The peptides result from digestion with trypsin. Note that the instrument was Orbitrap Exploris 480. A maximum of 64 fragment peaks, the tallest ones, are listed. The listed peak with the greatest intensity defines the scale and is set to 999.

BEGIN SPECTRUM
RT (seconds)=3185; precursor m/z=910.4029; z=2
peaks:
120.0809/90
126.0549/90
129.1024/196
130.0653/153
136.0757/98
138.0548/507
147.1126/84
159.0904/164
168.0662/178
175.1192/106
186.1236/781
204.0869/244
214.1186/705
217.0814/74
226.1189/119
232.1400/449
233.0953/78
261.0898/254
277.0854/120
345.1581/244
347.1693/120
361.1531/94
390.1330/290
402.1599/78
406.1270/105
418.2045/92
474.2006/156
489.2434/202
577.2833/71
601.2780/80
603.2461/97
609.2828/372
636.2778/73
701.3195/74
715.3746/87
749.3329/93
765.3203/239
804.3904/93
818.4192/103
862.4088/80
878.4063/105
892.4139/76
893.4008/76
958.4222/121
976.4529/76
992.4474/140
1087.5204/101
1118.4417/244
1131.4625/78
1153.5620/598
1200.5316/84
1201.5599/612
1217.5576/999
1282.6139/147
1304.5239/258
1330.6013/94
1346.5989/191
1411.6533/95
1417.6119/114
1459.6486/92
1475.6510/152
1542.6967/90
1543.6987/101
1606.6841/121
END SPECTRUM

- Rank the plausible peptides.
  NVMEEPQNLEM[+15.9949]AADGR (prob. 0.99)

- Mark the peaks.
  1217.5576 [y11]; 186.1236 [a2]; 214.1186 [b2]; 1153.5620 [y11-CH4SO]; 232.1400 [y2]; 609.2828 [y11^2]; 390.1330 [int. MEE]; 261.0898 [int. ME]; 345.1581 [b3]; 765.3203 [y7]; 489.2434 [y5]; 1346.5989 [y12]; 474.2006 [b4]; 1475.6510 [y13]; 992.4474 [y9]; 1606.6841 [y14]; 277.0854 [int. EM[+15.9949]]; 347.1693 [y3]; 226.1189 [int. PQ]; 175.1192 [y1]; 878.4063 [y8]; 603.2461 [b5]; 1411.6533 [y13-CH4SO]; 418.2045 [y4]; 1200.5316 [y11-NH3]; 233.0953 [int. ME-CO]; 701.3195 [y7-CH4SO]; 636.2778 [y6]; 577.2833 [y11-CH4SO^2]

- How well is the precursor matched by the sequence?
  m/z calculated: 910.4011. Resulting error: +2.0 ppm.